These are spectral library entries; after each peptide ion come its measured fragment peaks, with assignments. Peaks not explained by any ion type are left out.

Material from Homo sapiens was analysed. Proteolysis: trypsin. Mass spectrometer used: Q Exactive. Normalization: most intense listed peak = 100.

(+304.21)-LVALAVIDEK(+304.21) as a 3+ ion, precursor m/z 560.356
- 305.21	35 cleaved tag
- 390.30	14 a1
- 418.29	92 b1
- 451.31	61 y1
- 517.36	47 b2
- 580.36	26 y2
- 588.40	100 b3
- 695.38	32 y3
- 701.48	53 b4
- 772.52	65 b5
- 808.47	19 y4
Conf.: 99%